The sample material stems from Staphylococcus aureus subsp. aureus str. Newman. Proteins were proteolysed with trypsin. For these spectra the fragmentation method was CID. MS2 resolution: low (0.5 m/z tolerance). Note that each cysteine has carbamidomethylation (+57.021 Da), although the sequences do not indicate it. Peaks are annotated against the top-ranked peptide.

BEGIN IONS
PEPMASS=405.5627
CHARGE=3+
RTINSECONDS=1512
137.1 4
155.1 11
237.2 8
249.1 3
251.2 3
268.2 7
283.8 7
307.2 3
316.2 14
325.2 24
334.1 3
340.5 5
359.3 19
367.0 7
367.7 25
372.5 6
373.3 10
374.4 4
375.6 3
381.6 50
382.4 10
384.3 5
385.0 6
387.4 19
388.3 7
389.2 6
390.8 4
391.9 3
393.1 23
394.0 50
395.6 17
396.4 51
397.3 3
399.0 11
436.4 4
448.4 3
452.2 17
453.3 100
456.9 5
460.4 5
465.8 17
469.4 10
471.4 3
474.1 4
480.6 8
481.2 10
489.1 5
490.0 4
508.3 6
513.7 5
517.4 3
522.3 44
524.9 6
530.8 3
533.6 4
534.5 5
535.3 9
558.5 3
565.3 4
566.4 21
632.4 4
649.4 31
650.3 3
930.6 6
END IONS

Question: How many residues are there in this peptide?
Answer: 11 residues.

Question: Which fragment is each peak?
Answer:
155.1  y1 +K[+8.0142]
396.4  y3 +QI
453.3  y4 +G
566.4  y5 +I
283.8  y5^2+
384.3  y7^2+ +SN
558.5  y10^2+ +HPN
237.2  b2 +VH
448.4  b4 +PN
535.3  b5 +S
649.4  b6 +N
325.2  b6^2+
381.6  b7^2+ +I
530.8  b10^2+ +GQI
436.4  y4-NH3
316.2  b3-H2O or b6-H2O^2+
397.3  y3 13C
650.3  b6 13C

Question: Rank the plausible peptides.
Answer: {"VHPNSNIGQIK[+8.0142]": "almost certain"}

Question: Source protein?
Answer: Ribonucleoside-diphosphate reductase (nrdE, A0A0H3KF30), residues 385 to 395.

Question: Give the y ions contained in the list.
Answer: y1, y3, y4, y5, y7 and y10.